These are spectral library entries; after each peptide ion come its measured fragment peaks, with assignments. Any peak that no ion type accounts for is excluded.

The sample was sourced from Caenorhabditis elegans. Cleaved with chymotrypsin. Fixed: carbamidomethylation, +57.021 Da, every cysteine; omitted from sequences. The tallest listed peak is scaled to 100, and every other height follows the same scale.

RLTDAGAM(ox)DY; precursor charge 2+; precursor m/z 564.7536
[
136.0754 : 30 immonium Y
182.0811 : 33 y1
279.0974 : 7 y2-H2O
297.1081 : 24 y2
312.1556 : 21 int. LTD-H2O
330.1661 : 14 int. LTD
354.2137 : 8 b3-NH3
371.2401 : 5 b3
380.1461 : 5 y3-CH4SO
444.1440 : 6 y3
469.2415 : 5 b4-NH3
486.2675 : 49 b4
557.3049 : 14 b5
586.3329 : 6 a6
614.3267 : 55 b6
657.3677 : 52 a7
667.3538 : 5 b7-H2O
685.3630 : 100 b7
768.4001 : 18 b8-CH4SO
832.4000 : 21 b8
883.4277 : 38 b9-CH4SO
947.4261 : 17 b9
]
Probability: 99%

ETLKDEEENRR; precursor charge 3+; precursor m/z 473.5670
[
175.1190 : 19 y1
203.1029 : 8 a2
213.0870 : 14 b2-H2O
217.0820 : 4 int. DE-CO
231.0975 : 9 b2
242.1866 : 5 int. LK
244.1295 : 3 int. KD
245.0771 : 4 int. DE
428.2367 : 10 y3-NH3
445.2633 : 22 y3
529.2544 : 4 y8-H2O^2
557.2802 : 8 y4-NH3
569.2932 : 6 b5-H2O
574.3057 : 12 y4
686.3229 : 8 y5-NH3
703.3494 : 17 y5
814.3812 : 12 y6-H2O
815.3680 : 3 y6-NH3
832.3923 : 54 y6
930.3938 : 17 y7-NH3
947.4193 : 81 y7
1058.4900 : 22 y8-NH3
1075.5151 : 100 y8
1171.5763 : 4 y9-NH3
1188.5997 : 54 y9
1271.6350 : 4 y10-H2O
1289.6471 : 18 y10
]
Probability: 99%